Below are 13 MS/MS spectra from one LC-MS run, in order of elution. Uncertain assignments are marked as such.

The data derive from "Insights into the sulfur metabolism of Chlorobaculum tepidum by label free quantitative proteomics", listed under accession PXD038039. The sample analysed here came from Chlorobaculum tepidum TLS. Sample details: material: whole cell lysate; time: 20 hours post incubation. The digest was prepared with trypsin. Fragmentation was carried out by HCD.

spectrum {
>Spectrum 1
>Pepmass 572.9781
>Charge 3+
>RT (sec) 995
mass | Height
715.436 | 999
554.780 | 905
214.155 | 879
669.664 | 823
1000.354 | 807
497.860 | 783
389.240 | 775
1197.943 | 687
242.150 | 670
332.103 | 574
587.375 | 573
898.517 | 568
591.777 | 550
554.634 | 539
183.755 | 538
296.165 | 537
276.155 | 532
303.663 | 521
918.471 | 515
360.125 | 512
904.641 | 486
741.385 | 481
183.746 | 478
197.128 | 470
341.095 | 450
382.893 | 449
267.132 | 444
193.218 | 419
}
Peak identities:
ion	m/z
y2 +EK	276.16
y3 +L	389.24
y5 +VV	587.38
y7 +GA	715.44
b2 +QI	242.15
a2	214.16
Assignment: QIVANTGTTDGAVVLEK as its M+1 isotope
Confidence: highly likely
Could also be: none close
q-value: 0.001 | Protein match: Chaperonin GroEL (groEL, Q8KF02) | Observed mass: 1715.912 Da (M+1 peak) | Order taken from the database: Q1-I2, V3-D10, G11-A12, E16-K17

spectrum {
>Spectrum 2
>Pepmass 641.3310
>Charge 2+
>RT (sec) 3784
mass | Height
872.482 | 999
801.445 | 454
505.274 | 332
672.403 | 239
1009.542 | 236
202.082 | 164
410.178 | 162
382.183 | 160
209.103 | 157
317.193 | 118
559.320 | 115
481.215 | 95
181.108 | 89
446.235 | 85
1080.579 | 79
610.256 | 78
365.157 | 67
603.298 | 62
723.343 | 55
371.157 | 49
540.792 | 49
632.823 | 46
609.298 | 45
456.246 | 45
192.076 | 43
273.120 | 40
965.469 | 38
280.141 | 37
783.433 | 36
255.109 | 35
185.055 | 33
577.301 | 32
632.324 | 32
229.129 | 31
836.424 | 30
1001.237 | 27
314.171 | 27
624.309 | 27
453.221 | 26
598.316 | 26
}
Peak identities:
ion	m/z
y3 +AAR	317.19
y4 +E	446.24
y5 +I	559.32
y6 +L	672.40
y7 +E	801.45
y8 +A	872.48
y9 +H	1009.54
y9²⁺	505.27
y10 +A	1080.58
y10²⁺	540.79
b2 +SN	202.08
b3 +A	273.12
b4 +H	410.18
b5 +A	481.22
b6 +E	610.26
b7 +L	723.34
b8 +I	836.42
b9 +E	965.47
y2-NH3	229.13
y7-H2O	783.43
b2-NH3	185.06
b3-H2O	255.11
a4	382.18
a5	453.22
prec-H2O²⁺	632.32
prec-NH3²⁺	632.82
int. AH-CO	181.11
int. AH	209.10
int. AHA	280.14
int. AEL	314.17
Assignment: SNAHAELIEAAR
Confidence: almost certain
Could also be: none close
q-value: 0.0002 | Protein match: Transcriptional regulator (CT1002, Q8KDP3) | Observed mass: 1280.647 Da | Order taken from the database: S1-N2, A10-R12

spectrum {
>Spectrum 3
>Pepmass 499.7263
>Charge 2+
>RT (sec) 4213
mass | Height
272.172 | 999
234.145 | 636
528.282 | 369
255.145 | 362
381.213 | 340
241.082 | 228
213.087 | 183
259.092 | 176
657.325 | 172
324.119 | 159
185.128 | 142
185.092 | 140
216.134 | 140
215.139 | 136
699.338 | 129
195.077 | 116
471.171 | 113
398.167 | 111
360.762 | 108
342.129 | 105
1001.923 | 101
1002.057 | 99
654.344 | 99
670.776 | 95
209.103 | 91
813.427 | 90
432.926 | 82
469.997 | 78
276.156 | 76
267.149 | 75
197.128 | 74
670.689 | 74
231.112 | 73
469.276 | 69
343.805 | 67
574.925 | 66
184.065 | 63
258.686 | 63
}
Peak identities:
ion	m/z
y2 +SK	234.15
y3 +F	381.21
y4 +F	528.28
y5 +E	657.33
b2 +(pyro)-ET	213.09
b3 +E	342.13
b4 +E	471.17
y2-H2O	216.13
b2-H2O	195.08
b3-H2O	324.12
a2	185.09
Assignment: (pyro)-ETEEFFSK
Confidence: more likely than not
Could also be: none close
Observed mass: 997.438 Da

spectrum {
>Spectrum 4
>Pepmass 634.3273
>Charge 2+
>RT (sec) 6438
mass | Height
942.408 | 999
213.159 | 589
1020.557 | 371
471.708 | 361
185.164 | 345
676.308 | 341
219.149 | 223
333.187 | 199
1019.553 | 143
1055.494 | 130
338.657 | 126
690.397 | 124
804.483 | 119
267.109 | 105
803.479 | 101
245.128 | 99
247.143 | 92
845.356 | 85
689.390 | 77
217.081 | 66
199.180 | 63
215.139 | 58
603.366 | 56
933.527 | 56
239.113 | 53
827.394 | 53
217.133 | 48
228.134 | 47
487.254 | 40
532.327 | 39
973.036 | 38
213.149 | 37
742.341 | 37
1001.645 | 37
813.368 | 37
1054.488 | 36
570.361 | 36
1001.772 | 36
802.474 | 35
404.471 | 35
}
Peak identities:
ion	m/z
y3 +TGR	333.19
y7	845.36
y8 +P	942.41
y8²⁺	471.71
y9 +I	1055.49
b2 +VL	213.16
a2	185.16
int. DT	217.08
Assignment: VLIPH(ox)PM(ox)DTGR
Confidence: less likely
Could also be: VLIPHP(ox)M(ox)DTGR [less likely]
Observed mass: 1266.640 Da

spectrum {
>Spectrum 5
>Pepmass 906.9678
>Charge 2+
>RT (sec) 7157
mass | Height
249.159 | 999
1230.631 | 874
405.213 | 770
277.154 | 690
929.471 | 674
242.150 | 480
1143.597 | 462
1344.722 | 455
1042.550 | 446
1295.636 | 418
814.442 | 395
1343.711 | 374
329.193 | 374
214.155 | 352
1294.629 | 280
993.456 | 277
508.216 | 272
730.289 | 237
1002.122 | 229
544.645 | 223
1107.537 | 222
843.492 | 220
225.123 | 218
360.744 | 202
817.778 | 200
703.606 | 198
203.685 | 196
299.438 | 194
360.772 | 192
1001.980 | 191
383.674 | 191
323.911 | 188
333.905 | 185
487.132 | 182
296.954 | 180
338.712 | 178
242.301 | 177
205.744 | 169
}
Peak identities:
ion	m/z
y4	508.22
y8	993.46
y11 +STI	1294.63
b2 +YL	277.15
b3 +Q	405.21
y3-CH4SO	329.19
y7-CH4SO	814.44
y8-CH4SO	929.47
y9-CH4SO	1042.55
y10-CH4SO	1143.60
y11-CH4SO	1230.63
y12-CH4SO	1343.71
a2	249.16
y11+i	1295.64
y12-CH4SO+i	1344.72
Assignment: YLQLSTIDELKDM(ox)AR as its M+1 isotope
Confidence: about even
Could also be: none close
Observed mass: 1811.921 Da (M+1 peak)

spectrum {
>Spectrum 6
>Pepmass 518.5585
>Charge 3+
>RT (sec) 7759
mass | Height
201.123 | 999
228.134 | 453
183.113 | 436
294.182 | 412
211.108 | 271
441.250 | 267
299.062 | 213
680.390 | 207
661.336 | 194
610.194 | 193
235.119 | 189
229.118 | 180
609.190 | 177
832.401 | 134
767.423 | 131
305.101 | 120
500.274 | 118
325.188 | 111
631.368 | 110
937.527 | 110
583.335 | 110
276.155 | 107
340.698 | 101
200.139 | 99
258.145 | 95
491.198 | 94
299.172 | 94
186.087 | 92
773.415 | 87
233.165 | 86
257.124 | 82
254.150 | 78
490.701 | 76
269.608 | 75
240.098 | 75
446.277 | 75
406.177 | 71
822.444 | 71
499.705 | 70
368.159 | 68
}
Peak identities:
ion	m/z
y2 +FK	294.18
y5 +GYF	661.34
y7 +GN	832.40
b2 +LN	228.13
b3 +A	299.17
b5 +AA	441.25
b6 +D(fe)	609.19
b2-NH3	211.11
a2	200.14
int. NAA	257.12
int. GYF	368.16
Assignment: LNAAADLGNGYFFK + an iron(III) ion in place of three protons (+52.911 Da) (site open)
Confidence: highly likely
Could also be: none close
Protein match: Uncharacterized protein (CT1804, Q8KBI3) | Observed mass: 1552.654 Da

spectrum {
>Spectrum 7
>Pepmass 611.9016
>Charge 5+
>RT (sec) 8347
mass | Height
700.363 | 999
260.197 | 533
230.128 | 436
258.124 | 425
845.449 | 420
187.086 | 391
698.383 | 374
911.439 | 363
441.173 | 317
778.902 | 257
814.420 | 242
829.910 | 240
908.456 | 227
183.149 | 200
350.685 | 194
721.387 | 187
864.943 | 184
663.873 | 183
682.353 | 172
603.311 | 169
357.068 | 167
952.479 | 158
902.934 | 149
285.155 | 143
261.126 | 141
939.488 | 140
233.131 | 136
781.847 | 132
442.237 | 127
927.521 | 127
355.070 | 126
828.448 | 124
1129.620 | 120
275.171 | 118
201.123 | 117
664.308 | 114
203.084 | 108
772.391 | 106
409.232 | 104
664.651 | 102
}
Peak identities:
ion	m/z
y2 +IK	260.20
y6	603.31
y7 +P	700.36
y7²⁺	350.69
y8 +K	828.45
y9 +V	927.52
y11 +TT	1129.62
y14²⁺ +YNH	772.39
y15²⁺ +D	829.91
y16²⁺ +Y	911.44
b7	698.38
b8 +F	845.45
y7-H2O	682.35
y16-NH3²⁺	902.93
int. TV	201.12
int. MA	203.08
int. AW-CO	230.13
int. AW	258.12
int. IGN	285.16
int. PGGND	441.17
Assignment: VKGEIGNFMAWYDYNHTTVKPGGNDIK as its M+1 isotope
Confidence: highly likely
Could also be: none close
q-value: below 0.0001 | Protein match: Uncharacterized protein (CT1804, Q8KBI3) | Observed mass: 3054.472 Da (M+1 peak) | Order taken from the database: V1-N7, M9-W11, Y14-H16, G22-D25, I26-K27

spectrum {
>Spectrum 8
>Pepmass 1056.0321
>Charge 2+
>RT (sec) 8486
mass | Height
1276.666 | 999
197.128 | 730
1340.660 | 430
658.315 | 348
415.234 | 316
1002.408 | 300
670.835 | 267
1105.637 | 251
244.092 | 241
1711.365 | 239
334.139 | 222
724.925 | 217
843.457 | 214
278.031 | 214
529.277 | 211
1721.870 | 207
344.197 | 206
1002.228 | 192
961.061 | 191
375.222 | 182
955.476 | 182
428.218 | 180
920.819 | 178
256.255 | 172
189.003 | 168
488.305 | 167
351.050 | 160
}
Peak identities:
ion	m/z
y3 +IDK	375.22
y4 +L	488.31
y12	1340.66
y12²⁺	670.84
b2 +PV	197.13
b3 +F	344.20
b4 +A	415.23
b5 +N	529.28
b6 +E	658.32
y8-CH4SO	843.46
y12-CH4SO	1276.67
Assignment: PVFANELPAHQGM(ox)QSLIDK
Confidence: highly likely
Could also be: none close
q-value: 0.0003 | Protein match: Sulfur oxidation protein SoxB (soxB, Q8KDM5) | Observed mass: 2110.050 Da | Order taken from the database: P1-V2, P8-S15, I17-K19

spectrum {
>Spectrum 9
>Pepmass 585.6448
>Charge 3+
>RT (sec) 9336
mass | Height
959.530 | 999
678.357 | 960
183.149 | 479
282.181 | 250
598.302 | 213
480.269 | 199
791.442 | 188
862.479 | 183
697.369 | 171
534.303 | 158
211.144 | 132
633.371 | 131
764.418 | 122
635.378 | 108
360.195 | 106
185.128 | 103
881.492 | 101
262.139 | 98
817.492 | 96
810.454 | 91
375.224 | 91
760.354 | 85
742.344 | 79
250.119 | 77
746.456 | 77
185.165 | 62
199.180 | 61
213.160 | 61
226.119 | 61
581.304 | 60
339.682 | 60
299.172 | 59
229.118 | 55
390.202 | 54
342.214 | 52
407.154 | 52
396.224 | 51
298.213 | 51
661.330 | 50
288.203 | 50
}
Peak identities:
ion	m/z
y2 +DK	262.14
y3 +L	375.22
y5 +FL	635.38
y6 +E	764.42
b2 +AI	185.13
b3 +N	299.17
Assignment: AINYEGAGTIEFLLDK as its M+1 isotope
Confidence: more likely than not
Could also be: none close
Observed mass: 1753.913 Da (M+1 peak)

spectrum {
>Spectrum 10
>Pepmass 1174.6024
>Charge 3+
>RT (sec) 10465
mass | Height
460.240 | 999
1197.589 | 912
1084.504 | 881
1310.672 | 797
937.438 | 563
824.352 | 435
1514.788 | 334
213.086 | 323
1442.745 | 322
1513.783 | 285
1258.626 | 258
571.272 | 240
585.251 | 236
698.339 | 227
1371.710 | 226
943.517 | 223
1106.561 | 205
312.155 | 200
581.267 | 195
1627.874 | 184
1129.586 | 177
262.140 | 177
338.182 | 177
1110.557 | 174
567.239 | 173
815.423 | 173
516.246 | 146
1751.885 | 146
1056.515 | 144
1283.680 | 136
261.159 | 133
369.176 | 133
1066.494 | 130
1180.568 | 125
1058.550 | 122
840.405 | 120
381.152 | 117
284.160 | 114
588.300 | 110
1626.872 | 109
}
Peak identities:
ion	m/z
y2 +DK	262.14
y4 +PT	460.24
y5 +Q	588.30
y7 +NL	815.42
y8 +K	943.52
y9 +D	1058.55
y10 +A	1129.59
y11 +E	1258.63
y12 +I	1371.71
y13 +A	1442.75
y14 +A	1513.78
y15 +I	1626.87
b3 +LSH	338.18
b5 +QD	581.27
b7 +QD	824.35
b8 +L	937.44
b9 +F	1084.50
b10 +L	1197.59
b11 +L	1310.67
y5-NH3	571.27
y24-H2O²⁺	1283.68
b9-H2O	1066.49
b10-NH3	1180.57
a9	1056.52
int. PD	213.09
int. LF	261.16
int. PDV	312.16
int. PDVG	369.18
int. HQD	381.15
int. PDVGSE	585.25
y14+i	1514.79
y15+i	1627.87
Assignment: LSHQDQDLFLLPDVGSEIAAIEADKNLQPTDK as its M+1 isotope
Confidence: almost certain
Could also be: none close
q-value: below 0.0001 | Protein match: Protein translocase subunit SecA (secA, Q8KD18) | Observed mass: 3520.785 Da (M+1 peak) | Order taken from the database: L1-H3, Q4-D5, Q6-D7, P12-E17, N26-L27, P29-T30, D31-K32

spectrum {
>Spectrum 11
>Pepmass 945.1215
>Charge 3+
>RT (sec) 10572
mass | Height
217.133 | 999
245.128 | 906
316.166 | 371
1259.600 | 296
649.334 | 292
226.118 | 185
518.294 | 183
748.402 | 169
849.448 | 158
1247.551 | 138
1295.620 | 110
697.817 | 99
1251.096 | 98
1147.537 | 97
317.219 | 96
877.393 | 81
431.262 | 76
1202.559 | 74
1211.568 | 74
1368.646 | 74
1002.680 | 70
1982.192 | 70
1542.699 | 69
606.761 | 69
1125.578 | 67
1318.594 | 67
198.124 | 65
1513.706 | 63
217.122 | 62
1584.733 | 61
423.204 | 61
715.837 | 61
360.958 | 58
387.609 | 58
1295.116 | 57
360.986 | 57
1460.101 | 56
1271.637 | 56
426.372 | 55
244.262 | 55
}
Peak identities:
ion	m/z
y3 +GLK	317.22
y4 +N	431.26
y5 +S	518.29
y6 +M	649.33
y7 +V	748.40
y8 +T	849.45
y11 +FFQ	1271.64
y21²⁺	1259.60
y22²⁺ +A	1295.12
y23²⁺ +F	1368.65
b2 +PF	245.13
b3 +A	316.17
y20-NH3²⁺	1202.56
y21-NH3²⁺	1251.10
a2	217.13
int. PQ-CO	198.12
int. PQ	226.12
int. FFQ	423.20
y22²⁺+i	1295.62
Assignment: PFAPQSEEYRDLEFFQTVMSNGLK
Confidence: highly likely
Could also be: none close
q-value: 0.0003 | Protein match: L-cysteine S-thiosulfotransferase subunit SoxA (soxA, Q8KDM7) | Observed mass: 2832.343 Da | Order taken from the database: P4-E13, F14-Q16, G22-K24

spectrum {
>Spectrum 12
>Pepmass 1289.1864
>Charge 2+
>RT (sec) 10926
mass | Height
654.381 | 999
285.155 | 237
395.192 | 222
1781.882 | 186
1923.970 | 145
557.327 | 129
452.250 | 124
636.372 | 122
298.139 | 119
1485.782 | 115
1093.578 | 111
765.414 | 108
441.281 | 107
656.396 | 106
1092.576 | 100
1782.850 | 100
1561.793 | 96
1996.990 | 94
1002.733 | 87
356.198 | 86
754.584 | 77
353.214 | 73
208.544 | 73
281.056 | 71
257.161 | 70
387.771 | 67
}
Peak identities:
ion	m/z
y5	557.33
y6 +P	654.38
y9 +YFQ	1092.58
b3 +GNL	285.16
y6-H2O	636.37
y7-NH3	765.41
b5-NH3	452.25
a3	257.16
int. PAE	298.14
int. PPAE	395.19
y9+i	1093.58
Assignment: GNLLALTLGYSHMIYFQPPAEIK as its M+1 isotope
Confidence: about even
Could also be: none close
Observed mass: 2576.358 Da (M+1 peak)

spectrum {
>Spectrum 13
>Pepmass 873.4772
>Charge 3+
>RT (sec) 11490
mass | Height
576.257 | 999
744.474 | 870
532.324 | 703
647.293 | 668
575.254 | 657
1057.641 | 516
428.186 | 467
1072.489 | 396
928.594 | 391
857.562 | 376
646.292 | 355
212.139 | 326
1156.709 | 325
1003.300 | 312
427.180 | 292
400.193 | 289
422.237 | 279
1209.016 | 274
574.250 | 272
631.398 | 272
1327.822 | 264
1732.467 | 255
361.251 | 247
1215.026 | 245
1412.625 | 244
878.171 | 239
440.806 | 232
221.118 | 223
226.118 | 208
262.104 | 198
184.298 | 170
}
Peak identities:
ion	m/z
y4	532.32
y5 +V	631.40
y6 +L	744.47
y7 +I	857.56
y8 +A	928.59
y9 +E	1057.64
y10 +V	1156.71
b2-CH4SO	212.14
Assignment: M(ox)KPQNLHFDYGLVEAILVPFIR as its M+2 isotope
Confidence: more likely than not
Could also be: M(ox)KPQN(deam)LHFDYGLVEAILVPFIR as its M+1 isotope [less likely]
Protein match: NH(3)-dependent NAD(+) synthetase (nadE, Q8KEX2) | Observed mass: 2617.410 Da (M+2 peak)